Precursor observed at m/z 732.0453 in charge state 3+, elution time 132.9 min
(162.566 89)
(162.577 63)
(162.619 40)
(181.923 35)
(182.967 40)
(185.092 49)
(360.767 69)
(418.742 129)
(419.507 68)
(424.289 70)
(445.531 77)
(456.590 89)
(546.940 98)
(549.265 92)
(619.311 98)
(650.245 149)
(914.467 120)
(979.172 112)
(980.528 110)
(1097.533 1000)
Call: KPVVDC(+57.02)VISVPSFFTDVER
Chance of being right: 60%
Competing matches: something else 40%
Fragment assignments:
(162.566 89) <unknown>
(162.577 63) <unknown>
(162.619 40) <unknown>
(181.923 35) <unknown>
(182.967 40) <unknown>
(185.092 49) <internal PS>
(360.767 69) <unknown>
(418.742 129) <unknown>
(419.507 68) <unknown>
(424.289 70) <b4+>
(445.531 77) <unknown>
(456.590 89) <unknown>
(546.940 98) <unknown>
(549.265 92) <y9++>
(619.311 98) <y5+>
(650.245 149) <unknown>
(914.467 120) <unknown>
(979.172 112) <unknown>
(980.528 110) <b9-H2O+>
(1097.533 1000) <y9+>

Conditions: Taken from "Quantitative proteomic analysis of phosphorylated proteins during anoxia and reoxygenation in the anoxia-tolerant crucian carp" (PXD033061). The specimen is from Carassius carassius. Sample conditions: material: brain; extract: phosphopeptides (TiO2 enrichment). The protease used was trypsin. Instrument used: Q Exactive.